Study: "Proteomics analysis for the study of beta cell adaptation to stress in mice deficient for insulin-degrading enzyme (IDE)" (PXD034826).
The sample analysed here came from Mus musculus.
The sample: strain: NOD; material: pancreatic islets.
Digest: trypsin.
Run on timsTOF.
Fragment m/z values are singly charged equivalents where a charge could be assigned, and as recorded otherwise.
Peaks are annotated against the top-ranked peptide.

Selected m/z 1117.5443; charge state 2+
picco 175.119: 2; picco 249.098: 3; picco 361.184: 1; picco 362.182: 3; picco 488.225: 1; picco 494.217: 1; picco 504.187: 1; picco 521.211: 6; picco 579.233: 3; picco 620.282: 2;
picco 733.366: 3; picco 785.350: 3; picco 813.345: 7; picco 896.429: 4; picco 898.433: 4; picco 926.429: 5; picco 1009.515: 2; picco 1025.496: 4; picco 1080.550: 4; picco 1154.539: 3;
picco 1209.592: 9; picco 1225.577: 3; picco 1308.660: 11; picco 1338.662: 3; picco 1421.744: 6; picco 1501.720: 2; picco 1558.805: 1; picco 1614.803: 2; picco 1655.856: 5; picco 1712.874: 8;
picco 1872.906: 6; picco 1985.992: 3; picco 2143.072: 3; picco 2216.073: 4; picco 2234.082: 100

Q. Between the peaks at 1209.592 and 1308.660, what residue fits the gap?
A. Difference 99.068, in line with valine (V) (residue mass 99.068).

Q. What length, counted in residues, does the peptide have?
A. The peptide is 19 residues long.

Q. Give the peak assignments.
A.
  175.119 y_1
  361.184 y_3
  521.211 y_4
  620.282 y_5
  733.366 y_6
  896.429 y_7
  1009.515 y_8
  1080.550 y_9
  1209.592 y_10
  1308.660 y_11
  1421.744 y_12
  1558.805 y_13
  1655.856 y_14
  1712.874 y_15
  1872.906 y_16
  1985.992 y_17
  249.098 b_2
  362.182 b_3
  579.233 b_5
  813.345 b_7
  926.429 b_8
  1025.496 b_9
  1154.539 b_10
  1225.577 b_11
  1338.662 b_12
  1501.720 b_13
  1614.803 b_14
  504.187 y_4-NH3
  785.350 a_7
  898.433 a_8
  2234.082 prec

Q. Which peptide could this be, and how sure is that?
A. [Gln->pyro-Glu]-QHLC[Carbamidomethyl]GPHLVEALYLVC[Carbamidomethyl]GER - confident

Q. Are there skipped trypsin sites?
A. There are none.